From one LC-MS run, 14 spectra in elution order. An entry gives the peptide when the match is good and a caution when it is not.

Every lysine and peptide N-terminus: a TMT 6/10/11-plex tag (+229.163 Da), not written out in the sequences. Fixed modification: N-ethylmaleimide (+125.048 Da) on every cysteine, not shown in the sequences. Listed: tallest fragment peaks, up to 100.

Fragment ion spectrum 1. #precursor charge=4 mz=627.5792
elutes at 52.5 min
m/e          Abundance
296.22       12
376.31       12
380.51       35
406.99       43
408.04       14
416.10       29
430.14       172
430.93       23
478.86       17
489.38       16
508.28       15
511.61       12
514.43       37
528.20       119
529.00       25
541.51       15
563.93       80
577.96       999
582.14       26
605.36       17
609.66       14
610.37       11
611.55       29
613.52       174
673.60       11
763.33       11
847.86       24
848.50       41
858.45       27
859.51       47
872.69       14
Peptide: M[Oxidation]DISAPDVDVHGPDWHLK as its M+1 isotope
Conf.: fairly confident, 90%
Ion assignments: {"406.99": "y4^2", "582.14": "y13^3", "847.86": "b14^2"}

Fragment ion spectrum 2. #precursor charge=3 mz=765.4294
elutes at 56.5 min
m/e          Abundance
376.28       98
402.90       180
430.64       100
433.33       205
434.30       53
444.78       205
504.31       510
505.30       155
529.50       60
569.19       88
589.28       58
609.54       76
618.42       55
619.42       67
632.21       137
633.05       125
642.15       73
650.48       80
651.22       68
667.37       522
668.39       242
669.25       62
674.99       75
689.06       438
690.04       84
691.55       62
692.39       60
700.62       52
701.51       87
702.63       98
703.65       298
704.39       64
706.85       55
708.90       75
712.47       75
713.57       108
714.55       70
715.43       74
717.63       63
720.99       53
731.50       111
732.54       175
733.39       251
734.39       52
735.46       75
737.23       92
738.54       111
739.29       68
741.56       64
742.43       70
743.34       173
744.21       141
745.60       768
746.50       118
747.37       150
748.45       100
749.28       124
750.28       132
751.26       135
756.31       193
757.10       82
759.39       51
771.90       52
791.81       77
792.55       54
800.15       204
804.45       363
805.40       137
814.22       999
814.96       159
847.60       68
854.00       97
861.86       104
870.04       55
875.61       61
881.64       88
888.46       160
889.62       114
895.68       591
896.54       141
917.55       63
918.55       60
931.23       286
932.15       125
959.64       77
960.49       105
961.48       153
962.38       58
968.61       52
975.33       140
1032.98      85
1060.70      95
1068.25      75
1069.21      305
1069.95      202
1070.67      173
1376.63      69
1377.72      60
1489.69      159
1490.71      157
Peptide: DKADFCIIHYAGK as its M+1 isotope
Conf.: confident, 99%
Ion assignments: {"376.28": "y1", "402.90": "y5^2", "433.33": "y2", "434.30": "y2 iso1", "444.78": "b4^2", "504.31": "y3", "505.30": "y3 iso1", "632.21": "b6^2", "667.37": "y4", "668.39": "y4 iso1", "689.06": "b7^2", "703.65": "y9^2", "745.60": "b8^2", "804.45": "y5", "805.40": "y5 iso1", "814.22": "b9^2", "888.46": "b4", "889.62": "b4 iso1", "895.68": "b10^2", "917.55": "y6", "931.23": "b11^2", "959.64": "b12^2", "975.33": "y12^2", "1376.63": "b7", "1377.72": "b7 iso1", "1489.69": "b8", "1490.71": "b8 iso1"}

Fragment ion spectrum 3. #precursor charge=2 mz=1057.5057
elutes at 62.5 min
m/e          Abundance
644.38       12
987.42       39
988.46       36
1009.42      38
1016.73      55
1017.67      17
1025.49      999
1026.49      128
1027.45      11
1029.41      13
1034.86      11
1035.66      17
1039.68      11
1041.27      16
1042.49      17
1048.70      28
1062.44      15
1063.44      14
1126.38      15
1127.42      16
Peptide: M[Oxidation]TNGFSGADLTEICQR as its M+1 isotope
Conf.: tentative, 60%
Ion assignments: {"987.42": "y7"}

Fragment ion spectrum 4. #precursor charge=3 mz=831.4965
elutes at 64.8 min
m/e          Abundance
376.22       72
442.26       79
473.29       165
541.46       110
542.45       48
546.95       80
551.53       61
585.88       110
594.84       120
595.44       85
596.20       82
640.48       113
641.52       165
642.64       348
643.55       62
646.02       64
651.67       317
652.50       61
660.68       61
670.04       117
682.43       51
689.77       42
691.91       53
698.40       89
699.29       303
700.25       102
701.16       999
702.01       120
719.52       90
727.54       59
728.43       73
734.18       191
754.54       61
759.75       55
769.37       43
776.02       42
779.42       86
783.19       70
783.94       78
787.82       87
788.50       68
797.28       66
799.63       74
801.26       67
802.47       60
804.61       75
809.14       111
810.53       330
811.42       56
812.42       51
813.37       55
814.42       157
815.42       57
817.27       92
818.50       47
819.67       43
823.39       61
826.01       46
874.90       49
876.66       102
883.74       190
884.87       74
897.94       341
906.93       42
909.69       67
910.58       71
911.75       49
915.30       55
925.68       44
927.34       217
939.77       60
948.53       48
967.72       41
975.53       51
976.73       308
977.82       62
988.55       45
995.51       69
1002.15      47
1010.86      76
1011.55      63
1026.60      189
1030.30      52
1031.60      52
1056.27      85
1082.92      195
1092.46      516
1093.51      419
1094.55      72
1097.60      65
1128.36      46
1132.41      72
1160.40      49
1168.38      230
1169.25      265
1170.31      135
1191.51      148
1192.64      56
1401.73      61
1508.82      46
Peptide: KISSVQSIVPALEIAN[Deamidated]AHR
Conf.: fairly confident, 85%
Ion assignments: {"546.95": "y10^2", "594.84": "b7^2", "651.67": "b8^2", "701.16": "b9^2", "995.51": "y9", "1092.46": "y10", "1093.51": "y10 iso1", "1191.51": "y11", "1192.64": "y11 iso1"}

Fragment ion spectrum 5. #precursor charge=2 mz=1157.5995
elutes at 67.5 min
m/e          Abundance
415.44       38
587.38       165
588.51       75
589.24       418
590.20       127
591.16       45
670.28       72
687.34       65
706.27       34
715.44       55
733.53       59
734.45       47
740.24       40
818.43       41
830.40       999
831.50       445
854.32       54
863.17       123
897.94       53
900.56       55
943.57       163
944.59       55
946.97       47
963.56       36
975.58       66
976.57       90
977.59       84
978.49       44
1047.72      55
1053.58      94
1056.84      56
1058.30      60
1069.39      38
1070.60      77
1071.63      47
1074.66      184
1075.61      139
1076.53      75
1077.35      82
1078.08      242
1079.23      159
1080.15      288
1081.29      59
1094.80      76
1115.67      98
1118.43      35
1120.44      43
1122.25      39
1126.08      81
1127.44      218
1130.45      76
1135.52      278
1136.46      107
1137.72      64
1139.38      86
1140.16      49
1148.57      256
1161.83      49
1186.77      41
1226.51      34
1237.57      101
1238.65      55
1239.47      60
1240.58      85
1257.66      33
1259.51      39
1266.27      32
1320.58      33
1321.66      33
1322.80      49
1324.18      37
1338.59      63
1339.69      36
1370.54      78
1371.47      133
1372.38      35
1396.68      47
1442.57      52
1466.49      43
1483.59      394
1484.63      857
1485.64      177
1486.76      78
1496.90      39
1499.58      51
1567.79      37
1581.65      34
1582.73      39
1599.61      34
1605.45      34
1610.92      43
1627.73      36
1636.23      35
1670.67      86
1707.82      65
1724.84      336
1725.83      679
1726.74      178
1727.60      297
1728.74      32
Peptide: KGADIMYTGTLDCWR as its M+1 isotope
Conf.: confident, 99%
Ion assignments: {"587.38": "b1", "588.51": "b1 iso1", "589.24": "y3", "590.20": "y3 iso1", "715.44": "b3", "830.40": "b4", "831.50": "b4 iso1", "863.17": "b12^2", "943.57": "b5", "944.59": "b5 iso1", "1074.66": "b6", "1075.61": "b6 iso1", "1237.57": "b7", "1238.65": "b7 iso1", "1239.47": "y9", "1370.54": "y10", "1483.59": "y11", "1496.90": "b10", "1581.65": "y12-NH3", "1582.73": "y12-NH3 iso1", "1707.82": "b12-NH3", "1724.84": "b12", "1726.74": "y14"}

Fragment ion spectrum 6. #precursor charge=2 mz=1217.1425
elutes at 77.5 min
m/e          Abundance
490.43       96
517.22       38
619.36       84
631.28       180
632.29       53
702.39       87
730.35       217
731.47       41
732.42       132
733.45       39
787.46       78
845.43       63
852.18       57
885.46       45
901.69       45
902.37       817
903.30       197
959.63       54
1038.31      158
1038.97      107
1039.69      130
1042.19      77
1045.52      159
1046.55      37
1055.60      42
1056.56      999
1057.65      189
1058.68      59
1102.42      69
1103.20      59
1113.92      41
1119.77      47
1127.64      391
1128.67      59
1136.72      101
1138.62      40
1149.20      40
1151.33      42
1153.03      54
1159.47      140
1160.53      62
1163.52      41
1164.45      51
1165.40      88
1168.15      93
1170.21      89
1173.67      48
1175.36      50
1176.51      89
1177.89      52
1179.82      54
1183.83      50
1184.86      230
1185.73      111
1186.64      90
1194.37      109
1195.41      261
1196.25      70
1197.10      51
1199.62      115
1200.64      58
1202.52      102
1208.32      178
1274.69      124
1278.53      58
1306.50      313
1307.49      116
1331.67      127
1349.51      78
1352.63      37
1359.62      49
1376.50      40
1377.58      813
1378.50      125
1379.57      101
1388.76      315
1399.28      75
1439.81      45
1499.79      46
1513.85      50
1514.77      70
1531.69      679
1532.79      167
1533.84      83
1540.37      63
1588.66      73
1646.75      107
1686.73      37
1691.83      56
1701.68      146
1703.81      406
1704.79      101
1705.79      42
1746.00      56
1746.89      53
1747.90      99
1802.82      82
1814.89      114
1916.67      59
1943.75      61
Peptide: DATNVGDE[Methyl]GGFAPNILENK
Conf.: fairly confident, 90%
Ion assignments: {"490.43": "y2", "517.22": "b3", "619.36": "y3", "631.28": "b4", "632.29": "b4 iso1", "702.39": "a5", "730.35": "b5", "731.47": "b5 iso1", "732.42": "y4", "733.45": "y4 iso1", "787.46": "b6", "845.43": "y5", "885.46": "b7-NH3", "902.37": "b7", "903.30": "b7 iso1", "959.63": "y6", "1045.52": "b8", "1046.55": "b8 iso1", "1056.56": "y7", "1057.65": "y7 iso1", "1102.42": "b9", "1127.64": "y8", "1128.67": "y8 iso1", "1159.47": "b10", "1160.53": "b10 iso1", "1208.32": "precursor-H2O^2", "1274.69": "y9", "1278.53": "a11", "1306.50": "b11", "1307.49": "b11 iso1", "1331.67": "y10", "1359.62": "b12-H2O", "1377.58": "b12", "1378.50": "b12 iso1", "1388.76": "y11", "1513.85": "y12-H2O", "1514.77": "y12-NH3", "1531.69": "y12", "1532.79": "y12 iso1", "1588.66": "b14", "1646.75": "y13", "1686.73": "y14-NH3", "1701.68": "b15", "1703.81": "y14", "1704.79": "y14 iso1", "1802.82": "y15", "1814.89": "b16", "1943.75": "b17"}

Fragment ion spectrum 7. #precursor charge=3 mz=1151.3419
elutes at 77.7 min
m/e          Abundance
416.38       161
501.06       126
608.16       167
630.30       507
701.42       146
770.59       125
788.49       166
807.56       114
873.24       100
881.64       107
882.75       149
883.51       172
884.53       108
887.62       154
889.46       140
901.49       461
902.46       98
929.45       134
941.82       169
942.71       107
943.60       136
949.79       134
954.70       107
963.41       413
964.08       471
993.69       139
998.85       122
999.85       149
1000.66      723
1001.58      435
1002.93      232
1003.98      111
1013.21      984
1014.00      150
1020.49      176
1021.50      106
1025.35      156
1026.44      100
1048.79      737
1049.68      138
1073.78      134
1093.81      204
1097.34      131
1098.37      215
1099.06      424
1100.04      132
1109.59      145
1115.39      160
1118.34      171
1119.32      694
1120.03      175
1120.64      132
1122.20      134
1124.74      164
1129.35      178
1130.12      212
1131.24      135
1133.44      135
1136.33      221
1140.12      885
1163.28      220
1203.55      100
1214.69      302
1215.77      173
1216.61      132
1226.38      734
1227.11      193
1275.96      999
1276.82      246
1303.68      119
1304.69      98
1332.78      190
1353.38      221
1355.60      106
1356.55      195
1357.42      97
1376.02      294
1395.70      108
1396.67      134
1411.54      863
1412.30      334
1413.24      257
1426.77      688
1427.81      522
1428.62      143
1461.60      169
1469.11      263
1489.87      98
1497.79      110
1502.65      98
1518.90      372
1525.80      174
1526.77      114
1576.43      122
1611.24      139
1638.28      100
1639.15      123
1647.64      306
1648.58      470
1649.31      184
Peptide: ADVDASLPEVEGGVKVPDVDIKGPK as its M+1 isotope
Conf.: confident, 99%
Ion assignments: {"630.30": "b4", "701.42": "b5", "788.49": "b6", "887.62": "y4", "901.49": "b7", "902.46": "b7 iso1", "963.41": "b15^2", "1000.66": "y5", "1001.58": "y5 iso1", "1013.21": "b16^2", "1048.79": "y14^2", "1119.32": "b18^2", "1214.69": "y7", "1215.77": "y7 iso1", "1226.38": "b20^2 or b10", "1227.11": "y17^2", "1275.96": "y18^2", "1355.60": "b11", "1376.02": "y20^2", "1411.54": "y21^2", "1426.77": "y9", "1427.81": "y9 iso1", "1461.60": "b22^2", "1469.11": "y22^2", "1489.87": "b23^2", "1525.80": "y10", "1526.77": "y10 iso1"}

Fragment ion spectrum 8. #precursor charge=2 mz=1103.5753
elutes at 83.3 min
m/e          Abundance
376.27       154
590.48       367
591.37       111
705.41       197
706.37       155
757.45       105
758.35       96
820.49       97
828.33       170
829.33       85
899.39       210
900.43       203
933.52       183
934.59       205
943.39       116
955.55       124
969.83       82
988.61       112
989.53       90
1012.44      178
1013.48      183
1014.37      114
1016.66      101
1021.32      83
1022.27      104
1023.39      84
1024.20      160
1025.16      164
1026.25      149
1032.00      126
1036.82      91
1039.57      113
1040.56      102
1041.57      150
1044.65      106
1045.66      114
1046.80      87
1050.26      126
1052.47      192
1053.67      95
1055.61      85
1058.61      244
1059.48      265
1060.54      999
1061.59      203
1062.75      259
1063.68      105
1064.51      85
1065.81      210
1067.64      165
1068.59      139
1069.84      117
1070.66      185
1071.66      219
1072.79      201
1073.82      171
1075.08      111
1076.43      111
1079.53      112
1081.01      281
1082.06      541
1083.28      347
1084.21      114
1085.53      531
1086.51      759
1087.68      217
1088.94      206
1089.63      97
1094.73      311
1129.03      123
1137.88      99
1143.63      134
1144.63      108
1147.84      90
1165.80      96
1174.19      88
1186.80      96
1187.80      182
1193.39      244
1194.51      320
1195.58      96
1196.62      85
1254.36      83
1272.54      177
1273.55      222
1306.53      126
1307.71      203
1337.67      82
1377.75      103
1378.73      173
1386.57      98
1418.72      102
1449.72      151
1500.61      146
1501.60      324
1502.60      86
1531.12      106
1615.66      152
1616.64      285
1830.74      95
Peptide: CGNQAAIMELDDTLK as its M+1 isotope
Conf.: fairly confident, 95%
Ion assignments: {"376.27": "y1", "590.48": "y3", "591.37": "y3 iso1", "705.41": "y4", "757.45": "b4", "820.49": "y5", "828.33": "b5", "829.33": "b5 iso1", "899.39": "b6", "933.52": "y6", "1012.44": "b7", "1062.75": "y7", "1063.68": "y7 iso1", "1143.63": "b8", "1144.63": "b8 iso1", "1272.54": "b9", "1306.53": "y9", "1377.75": "y10", "1500.61": "b11", "1615.66": "b12"}

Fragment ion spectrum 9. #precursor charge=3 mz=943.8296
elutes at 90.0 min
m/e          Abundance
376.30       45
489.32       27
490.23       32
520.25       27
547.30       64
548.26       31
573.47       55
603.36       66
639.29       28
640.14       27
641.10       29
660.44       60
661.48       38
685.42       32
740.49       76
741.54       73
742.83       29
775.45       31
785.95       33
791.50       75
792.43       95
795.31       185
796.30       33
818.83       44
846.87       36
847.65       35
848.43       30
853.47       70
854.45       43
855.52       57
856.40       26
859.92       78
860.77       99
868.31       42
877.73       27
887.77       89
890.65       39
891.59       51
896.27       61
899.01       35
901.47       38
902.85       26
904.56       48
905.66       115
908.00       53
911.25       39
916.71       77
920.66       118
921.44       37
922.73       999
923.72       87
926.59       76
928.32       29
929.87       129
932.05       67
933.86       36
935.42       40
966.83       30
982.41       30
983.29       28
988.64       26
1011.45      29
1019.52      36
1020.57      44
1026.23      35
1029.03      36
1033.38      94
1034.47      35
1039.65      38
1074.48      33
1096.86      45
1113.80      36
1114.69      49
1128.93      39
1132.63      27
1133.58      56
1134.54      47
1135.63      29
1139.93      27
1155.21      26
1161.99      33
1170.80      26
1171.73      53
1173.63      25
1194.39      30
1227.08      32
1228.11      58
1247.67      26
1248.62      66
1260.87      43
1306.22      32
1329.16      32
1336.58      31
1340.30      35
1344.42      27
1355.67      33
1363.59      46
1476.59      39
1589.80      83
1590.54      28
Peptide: VEDM[Oxidation]AELTCLNEASVLHNLK as its M+1 isotope
Conf.: confident, 99%
Ion assignments: {"376.30": "y1", "489.32": "y2", "573.47": "b3", "603.36": "y3", "740.49": "y4", "791.50": "b5", "795.31": "b11^2", "853.47": "y5", "854.45": "y5 iso1", "920.66": "b6", "929.87": "b14-H2O^2", "1033.38": "b7", "1034.47": "b7 iso1", "1039.65": "y7", "1589.80": "b11"}

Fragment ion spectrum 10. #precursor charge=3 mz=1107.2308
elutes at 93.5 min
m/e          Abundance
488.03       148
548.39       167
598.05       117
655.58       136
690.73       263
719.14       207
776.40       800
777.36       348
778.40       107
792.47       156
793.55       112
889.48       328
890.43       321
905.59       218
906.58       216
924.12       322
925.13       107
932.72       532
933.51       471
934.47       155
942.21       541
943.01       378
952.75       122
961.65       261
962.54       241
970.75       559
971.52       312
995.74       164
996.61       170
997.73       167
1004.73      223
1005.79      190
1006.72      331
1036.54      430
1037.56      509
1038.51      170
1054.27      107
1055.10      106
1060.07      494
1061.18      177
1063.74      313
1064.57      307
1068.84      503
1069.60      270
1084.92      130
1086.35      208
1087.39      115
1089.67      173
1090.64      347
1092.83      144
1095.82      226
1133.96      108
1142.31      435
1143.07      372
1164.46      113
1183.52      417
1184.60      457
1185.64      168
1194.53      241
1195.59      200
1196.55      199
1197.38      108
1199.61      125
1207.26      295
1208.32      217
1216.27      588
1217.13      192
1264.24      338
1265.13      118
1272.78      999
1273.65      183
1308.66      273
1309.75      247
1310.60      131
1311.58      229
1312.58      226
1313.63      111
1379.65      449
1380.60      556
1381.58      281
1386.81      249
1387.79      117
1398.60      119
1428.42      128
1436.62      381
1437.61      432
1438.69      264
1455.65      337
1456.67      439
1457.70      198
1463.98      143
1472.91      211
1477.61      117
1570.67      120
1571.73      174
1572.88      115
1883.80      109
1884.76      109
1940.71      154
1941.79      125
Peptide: HTGPGILSMANAGPNTN[Deamidated]GSQFFICTAK as its M+1 isotope
Conf.: leaning, 80%
Next best: HTGPGILSMAN[Deamidated]AGPNTNGSQFFICTAK as its M+1 isotope - doubtful, 10%
Ion assignments for the leading candidate: {"548.39": "y3", "598.05": "b10^2", "719.14": "b13^2", "776.40": "y4", "777.36": "y4 iso1", "792.47": "b6", "889.48": "y5", "905.59": "b7", "932.72": "b17^2", "942.21": "y14^2", "970.75": "y15^2", "1004.73": "b19^2", "1036.54": "y6", "1068.84": "b20^2", "1142.31": "b21^2", "1164.46": "y19^2", "1183.52": "y7", "1194.53": "b10", "1195.59": "b10 iso1", "1264.24": "y21^2", "1308.66": "b11", "1309.75": "b11 iso1", "1311.58": "y8", "1312.58": "y8 iso1", "1379.65": "b12", "1398.60": "y9", "1436.62": "b25^2 or b13", "1455.65": "y10", "1570.67": "y11"}

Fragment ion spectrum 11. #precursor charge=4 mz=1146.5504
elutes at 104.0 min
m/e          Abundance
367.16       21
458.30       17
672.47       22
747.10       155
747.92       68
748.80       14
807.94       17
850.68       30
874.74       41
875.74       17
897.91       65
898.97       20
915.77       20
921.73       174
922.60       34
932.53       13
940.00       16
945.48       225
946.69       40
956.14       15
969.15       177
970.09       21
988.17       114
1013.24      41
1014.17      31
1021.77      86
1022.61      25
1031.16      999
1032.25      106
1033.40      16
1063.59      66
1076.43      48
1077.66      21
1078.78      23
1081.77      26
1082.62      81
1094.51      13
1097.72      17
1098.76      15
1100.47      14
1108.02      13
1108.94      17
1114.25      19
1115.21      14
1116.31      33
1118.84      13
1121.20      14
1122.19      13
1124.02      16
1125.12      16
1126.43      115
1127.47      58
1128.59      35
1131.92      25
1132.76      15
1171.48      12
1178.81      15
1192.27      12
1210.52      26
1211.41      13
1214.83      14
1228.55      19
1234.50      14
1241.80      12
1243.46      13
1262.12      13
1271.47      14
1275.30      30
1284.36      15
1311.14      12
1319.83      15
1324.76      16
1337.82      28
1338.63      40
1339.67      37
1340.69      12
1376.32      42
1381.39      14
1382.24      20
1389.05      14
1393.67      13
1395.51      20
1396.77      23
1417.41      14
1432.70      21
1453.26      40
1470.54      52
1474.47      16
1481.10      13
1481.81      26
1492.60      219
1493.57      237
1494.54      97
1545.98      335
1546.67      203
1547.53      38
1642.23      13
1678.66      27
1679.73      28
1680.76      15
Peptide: VDIDEFDENKFVDEHEEAAAAAGEPGPDPCEVDGLLR as its M+1 isotope
Conf.: leaning, 70%
Next best: VDIDEFDEN[Deamidated]KFVDEHEEAAAAAGEPGPDPCEVDGLLR - doubtful, 30%
The 1 Da shift has two readings: isotope or deamidation.
Ion assignments for the leading candidate: {"747.10": "y13^2", "921.73": "b20^3", "945.48": "b21^3", "969.15": "b22^3", "988.17": "b23^3", "1031.16": "b24^3", "1063.59": "b7", "1081.77": "y21^2", "1126.43": "y9", "1127.47": "y9 iso1", "1210.52": "b16^2", "1275.30": "b17^2", "1338.63": "y11", "1339.67": "y11 iso1", "1395.51": "y12", "1492.60": "y13", "1493.57": "y13 iso1", "1545.98": "b24^2", "1678.66": "y15", "1679.73": "y15 iso1"}

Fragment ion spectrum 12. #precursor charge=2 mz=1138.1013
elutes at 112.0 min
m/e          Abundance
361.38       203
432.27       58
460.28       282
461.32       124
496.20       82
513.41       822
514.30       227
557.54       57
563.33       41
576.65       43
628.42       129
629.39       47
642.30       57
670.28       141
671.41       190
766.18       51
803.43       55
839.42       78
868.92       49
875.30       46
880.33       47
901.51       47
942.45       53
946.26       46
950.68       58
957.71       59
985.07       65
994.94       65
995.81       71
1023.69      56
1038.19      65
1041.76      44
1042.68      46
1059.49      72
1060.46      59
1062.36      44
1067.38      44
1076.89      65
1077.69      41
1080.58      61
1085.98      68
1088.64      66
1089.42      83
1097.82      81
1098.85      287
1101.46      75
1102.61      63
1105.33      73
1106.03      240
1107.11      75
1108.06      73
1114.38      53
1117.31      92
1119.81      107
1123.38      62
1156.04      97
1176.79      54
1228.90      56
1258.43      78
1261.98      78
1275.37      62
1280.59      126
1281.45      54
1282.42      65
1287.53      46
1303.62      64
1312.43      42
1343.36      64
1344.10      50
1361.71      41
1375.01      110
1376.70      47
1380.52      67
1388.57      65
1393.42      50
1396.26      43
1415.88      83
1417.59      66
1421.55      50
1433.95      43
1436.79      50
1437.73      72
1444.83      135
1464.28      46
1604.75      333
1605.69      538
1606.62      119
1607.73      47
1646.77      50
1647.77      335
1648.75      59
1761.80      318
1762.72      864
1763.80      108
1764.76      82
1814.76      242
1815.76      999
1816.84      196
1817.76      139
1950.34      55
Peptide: MVPIPAGVFTMGTDDPQIR as its M+1 isotope
Conf.: confident, 99%
Ion assignments: {"361.38": "b1", "432.27": "a2", "460.28": "b2", "496.20": "y4-NH3", "513.41": "y4", "514.30": "y4 iso1", "628.42": "y5", "629.39": "y5 iso1", "642.30": "a4", "670.28": "b4", "901.51": "y8", "957.71": "y18^2", "1280.59": "y11", "1281.45": "y11 iso1", "1361.71": "y12-H2O", "1436.79": "y13", "1604.75": "y15", "1646.77": "b14", "1761.80": "b15", "1814.76": "y17"}

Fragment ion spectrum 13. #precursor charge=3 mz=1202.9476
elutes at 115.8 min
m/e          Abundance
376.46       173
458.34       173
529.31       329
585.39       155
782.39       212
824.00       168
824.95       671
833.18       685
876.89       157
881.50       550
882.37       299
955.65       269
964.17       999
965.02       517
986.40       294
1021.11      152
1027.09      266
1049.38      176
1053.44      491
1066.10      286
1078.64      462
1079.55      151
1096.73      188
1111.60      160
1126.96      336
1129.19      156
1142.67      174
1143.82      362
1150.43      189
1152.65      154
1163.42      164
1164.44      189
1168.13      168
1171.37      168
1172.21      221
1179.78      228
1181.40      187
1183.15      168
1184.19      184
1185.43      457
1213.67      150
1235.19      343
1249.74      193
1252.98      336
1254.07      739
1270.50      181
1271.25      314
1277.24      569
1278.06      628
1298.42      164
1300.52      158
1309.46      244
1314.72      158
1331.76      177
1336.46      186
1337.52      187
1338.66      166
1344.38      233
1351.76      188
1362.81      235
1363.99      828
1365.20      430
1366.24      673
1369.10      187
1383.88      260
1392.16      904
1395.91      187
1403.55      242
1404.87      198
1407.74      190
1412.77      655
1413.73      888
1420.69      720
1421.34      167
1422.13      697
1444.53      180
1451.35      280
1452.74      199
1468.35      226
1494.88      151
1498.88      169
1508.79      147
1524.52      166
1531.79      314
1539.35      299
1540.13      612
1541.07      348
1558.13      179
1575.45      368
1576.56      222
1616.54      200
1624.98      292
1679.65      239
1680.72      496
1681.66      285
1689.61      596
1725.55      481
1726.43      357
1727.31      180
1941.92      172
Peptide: CAPGVVGPTEADIDFDIIRN[Deamidated]DNDTFTVK
Conf.: leaning, 70%
Next best: CAPGVVGPTEADIDFDIIRNDNDTFTVK as its M+1 isotope - doubtful, 10%
The 1 Da shift has two readings: isotope or deamidation.
Ion assignments for the leading candidate: {"376.46": "y1", "458.34": "b1 or y2-NH3", "529.31": "b2", "782.39": "b5", "881.50": "b6", "882.37": "b6 iso1", "955.65": "y14-H2O^2", "1027.09": "y26^3", "1053.44": "y7", "1078.64": "y16^2", "1278.06": "b21^2", "1363.99": "y22^2", "1392.16": "b23^2", "1540.13": "y26^2", "1575.45": "y27^2", "1616.54": "b27^2", "1679.65": "b14", "1941.92": "b16"}

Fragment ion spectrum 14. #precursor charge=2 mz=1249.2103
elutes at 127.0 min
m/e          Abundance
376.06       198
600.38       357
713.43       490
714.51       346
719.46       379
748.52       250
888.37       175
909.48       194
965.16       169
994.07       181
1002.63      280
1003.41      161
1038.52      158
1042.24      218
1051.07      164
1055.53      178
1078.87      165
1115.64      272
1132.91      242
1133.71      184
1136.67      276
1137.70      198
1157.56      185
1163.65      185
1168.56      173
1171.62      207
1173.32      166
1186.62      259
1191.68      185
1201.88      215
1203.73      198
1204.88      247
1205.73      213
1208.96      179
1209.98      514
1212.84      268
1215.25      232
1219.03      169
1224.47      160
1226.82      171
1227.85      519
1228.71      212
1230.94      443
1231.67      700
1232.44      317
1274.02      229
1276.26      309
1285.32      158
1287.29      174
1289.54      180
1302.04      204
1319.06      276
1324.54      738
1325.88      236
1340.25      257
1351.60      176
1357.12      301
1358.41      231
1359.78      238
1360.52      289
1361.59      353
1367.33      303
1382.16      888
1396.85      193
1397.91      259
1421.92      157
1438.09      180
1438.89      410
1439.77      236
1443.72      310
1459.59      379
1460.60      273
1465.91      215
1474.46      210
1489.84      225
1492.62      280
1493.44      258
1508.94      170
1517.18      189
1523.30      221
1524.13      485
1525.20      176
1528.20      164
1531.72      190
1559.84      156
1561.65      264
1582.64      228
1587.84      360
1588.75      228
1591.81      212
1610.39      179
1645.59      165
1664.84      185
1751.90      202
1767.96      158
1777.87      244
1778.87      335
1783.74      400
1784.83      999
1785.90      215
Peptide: ISLGLPVGAVINCADNTGAK as its M+1 isotope
Conf.: leaning, 75%
Ion assignments: {"376.06": "y1", "600.38": "b4", "713.43": "b5", "719.46": "y5", "888.37": "y7-NH3", "909.48": "b7", "1136.67": "b10", "1137.70": "b10 iso1", "1231.67": "b11-H2O", "1360.52": "y10", "1459.59": "y11", "1460.60": "y11 iso1", "1587.84": "y13", "1588.75": "y13 iso1", "1591.81": "b13", "1777.87": "b15", "1783.74": "y15"}

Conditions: The sample is from Mus musculus. The proteins had been digested by trypsin. Precursors were fragmented using CID; instrument: LTQ Orbitrap Velos. The fragment scans are low resolution (about ±0.5 m/z).